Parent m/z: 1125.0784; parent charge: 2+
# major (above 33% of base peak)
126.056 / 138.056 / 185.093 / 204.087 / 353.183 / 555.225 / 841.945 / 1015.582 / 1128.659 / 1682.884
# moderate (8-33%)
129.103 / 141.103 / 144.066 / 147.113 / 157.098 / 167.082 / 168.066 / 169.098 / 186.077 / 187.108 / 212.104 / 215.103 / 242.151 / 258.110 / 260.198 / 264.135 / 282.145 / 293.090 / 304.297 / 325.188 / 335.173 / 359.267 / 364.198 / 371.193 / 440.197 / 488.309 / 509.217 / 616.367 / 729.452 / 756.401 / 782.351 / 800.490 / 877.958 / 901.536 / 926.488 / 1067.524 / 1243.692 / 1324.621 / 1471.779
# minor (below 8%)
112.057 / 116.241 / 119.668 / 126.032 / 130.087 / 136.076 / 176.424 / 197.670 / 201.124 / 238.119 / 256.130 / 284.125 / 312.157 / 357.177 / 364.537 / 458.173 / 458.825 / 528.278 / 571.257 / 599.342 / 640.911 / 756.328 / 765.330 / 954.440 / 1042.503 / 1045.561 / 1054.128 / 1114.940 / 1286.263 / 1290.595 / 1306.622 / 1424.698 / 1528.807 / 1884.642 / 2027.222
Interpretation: DVPSPAPGGPMDINTALQEVLK
Est. probability: 99%
Modified residues: none
Share of listed intensity explained: 53%
Bonds covered: 16 of 21
Protein match: 40S ribosomal protein S12 (A0A913WST4)
Location: 8-29
Peptide ends: one end was not made by the enzyme
Order not fixed by the main ion series: D1-V2, S4-A6, P7-G8, P10-M11
Peak annotations:
mz,ion
129.103,y1-H2O+
130.087,y1-NH3+
147.113,y1+
187.108,a2+
212.104,internal-PGG
215.103,b2+
238.119,internal-SPA-H2O
256.130,internal-SPA
260.198,y2+
264.135,internal-PSP-H2O
282.145,internal-PSP
312.157,b3+
353.183,internal-PSPA
357.177,internal-QEV
359.267,y3+
371.193,internal-LQE
440.197,internal-PGGPM
488.309,y4+
555.225,internal-PGGPMD
571.257,internal-PMDIN
599.342,y5-NH3+
616.367,y5+
729.452,y6+
756.401,y14-NH3++
800.490,y7+
841.945,y16++
901.536,y8+
1015.582,y9+
1128.659,y10+
1243.692,y11+
1471.779,y13+
1528.807,y14+
1682.884,y16+

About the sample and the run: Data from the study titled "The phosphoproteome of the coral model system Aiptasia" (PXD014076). Sample organism: Exaiptasia diaphana. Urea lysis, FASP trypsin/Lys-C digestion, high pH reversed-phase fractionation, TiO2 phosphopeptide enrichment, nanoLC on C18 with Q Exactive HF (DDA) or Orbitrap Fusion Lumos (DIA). Digestion enzyme: trypsin. The experiment used HCD for fragmentation.